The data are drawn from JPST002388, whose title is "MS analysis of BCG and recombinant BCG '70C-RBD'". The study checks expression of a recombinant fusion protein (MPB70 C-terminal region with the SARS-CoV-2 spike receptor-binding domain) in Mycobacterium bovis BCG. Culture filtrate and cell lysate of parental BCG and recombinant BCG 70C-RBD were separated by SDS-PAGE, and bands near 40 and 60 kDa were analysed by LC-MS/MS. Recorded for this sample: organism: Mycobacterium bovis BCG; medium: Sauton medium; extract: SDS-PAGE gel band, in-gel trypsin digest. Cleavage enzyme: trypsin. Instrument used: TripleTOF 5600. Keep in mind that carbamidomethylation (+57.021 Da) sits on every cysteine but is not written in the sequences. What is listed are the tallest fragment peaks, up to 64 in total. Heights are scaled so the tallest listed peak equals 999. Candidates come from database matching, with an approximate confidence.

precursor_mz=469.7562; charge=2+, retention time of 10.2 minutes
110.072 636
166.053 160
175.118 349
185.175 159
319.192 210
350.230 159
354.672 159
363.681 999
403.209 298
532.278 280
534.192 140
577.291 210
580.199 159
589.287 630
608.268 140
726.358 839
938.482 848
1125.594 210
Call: VIHGEVER [0.98]
Mods: none
Chemical formula: C40H67N13O13
Mass error: -0.3 ppm
Explained intensity: 59%
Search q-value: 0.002
Fragment ions: 175.118: y1 | 532.278: y4 | 589.287: y5 | 726.358: y6 | 363.681: y6++ | 354.672: y6-H2O++ | 110.072: immonium H